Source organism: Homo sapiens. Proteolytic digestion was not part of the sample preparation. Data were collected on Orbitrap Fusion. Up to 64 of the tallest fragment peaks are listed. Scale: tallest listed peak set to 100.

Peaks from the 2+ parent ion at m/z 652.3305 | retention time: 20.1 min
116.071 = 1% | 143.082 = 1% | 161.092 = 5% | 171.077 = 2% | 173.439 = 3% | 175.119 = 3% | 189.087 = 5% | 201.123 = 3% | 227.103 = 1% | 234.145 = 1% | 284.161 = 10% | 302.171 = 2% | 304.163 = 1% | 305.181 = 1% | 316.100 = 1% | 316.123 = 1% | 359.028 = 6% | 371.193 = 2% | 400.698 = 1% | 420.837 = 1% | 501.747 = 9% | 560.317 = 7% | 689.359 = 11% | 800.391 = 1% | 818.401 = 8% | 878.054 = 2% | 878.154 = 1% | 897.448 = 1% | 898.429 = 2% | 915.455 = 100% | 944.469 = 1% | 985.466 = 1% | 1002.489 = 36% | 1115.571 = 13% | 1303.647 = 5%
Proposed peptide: STLSPEEQKER
ID confidence: 99%
Modified residues: none
Formula: C53H90N16O22
Theoretical neutral mass: 1302.6416 Da
Mass error: +3.7 ppm
Matched intensity: 91%
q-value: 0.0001
Protein match: Splicing factor 3B subunit 1 (SF3B1, O75533)
Position in protein: 485-495
Organism: Homo sapiens
Neutral mass: 1302.646 Da
Peak annotations:
116.071 = 1% ? | 143.082 = 1% ? | 161.092 = 5% a2+ | 171.077 = 2% b2-H2O+ | 173.439 = 3% ? | 175.119 = 3% y1+ | 189.087 = 5% b2+ | 201.123 = 3% internal LS | 227.103 = 1% internal PE | 234.145 = 1% ? | 284.161 = 10% b3-H2O+ | 302.171 = 2% b3+ | 304.163 = 1% y2+ | 305.181 = 1% ? | 316.100 = 1% ? | 316.123 = 1% ? | 359.028 = 6% ? | 371.193 = 2% b4-H2O+ | 400.698 = 1% y6-H2O++ | 420.837 = 1% ? | 501.747 = 9% y8++ | 560.317 = 7% y4+ | 689.359 = 11% y5+ | 800.391 = 1% y6-H2O+ | 818.401 = 8% y6+ | 878.054 = 2% ? | 878.154 = 1% ? | 897.448 = 1% y7-H2O+ | 898.429 = 2% y7-NH3+ | 915.455 = 100% y7+ | 944.469 = 1% ? | 985.466 = 1% y8-NH3+ | 1002.489 = 36% y8+ | 1115.571 = 13% y9+ | 1303.647 = 5% prec+